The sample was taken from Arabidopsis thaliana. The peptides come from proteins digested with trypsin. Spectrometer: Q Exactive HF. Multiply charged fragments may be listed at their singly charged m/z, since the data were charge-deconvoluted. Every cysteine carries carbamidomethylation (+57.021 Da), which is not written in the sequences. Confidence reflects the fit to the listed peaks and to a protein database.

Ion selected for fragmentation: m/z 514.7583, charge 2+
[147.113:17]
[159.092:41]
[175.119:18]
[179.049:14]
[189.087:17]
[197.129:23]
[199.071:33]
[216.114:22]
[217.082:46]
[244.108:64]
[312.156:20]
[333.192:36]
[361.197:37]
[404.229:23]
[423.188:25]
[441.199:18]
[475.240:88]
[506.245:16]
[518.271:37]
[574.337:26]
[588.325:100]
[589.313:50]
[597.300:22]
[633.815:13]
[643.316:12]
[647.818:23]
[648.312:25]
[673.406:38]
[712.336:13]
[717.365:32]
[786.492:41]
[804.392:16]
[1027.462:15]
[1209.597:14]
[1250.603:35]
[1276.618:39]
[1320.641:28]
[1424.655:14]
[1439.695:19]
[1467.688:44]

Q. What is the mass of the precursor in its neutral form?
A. It is 1027.502 Da, since (m/z − 1.00728) × 2 gives that value.

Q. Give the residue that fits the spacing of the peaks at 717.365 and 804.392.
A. Spacing 87.027 -> serine (S), residue mass 87.032.

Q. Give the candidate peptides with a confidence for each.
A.
1. [Gln->pyro-Glu]-QLSELNWR [0.90]

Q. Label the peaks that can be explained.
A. imm. W 159.092; y1 175.119; a2 197.129; b3 312.156; y2 361.197; b4-H2O 423.188; b4 441.199; y3 475.240; prec-NH3++ 506.245; y4 588.325; y5 717.365; y6 804.392

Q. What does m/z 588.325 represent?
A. That peak, m/z 588.325, is y4: the last 4 residues (LNWR), charge 1+.

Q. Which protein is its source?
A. Phospholipase D gamma 1 (PLDGAMMA1, Q9T053), residues 795 to 802 (other genes whose proteins hold it: 7).

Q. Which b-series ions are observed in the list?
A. b3 and b4.

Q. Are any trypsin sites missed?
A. Count: 0.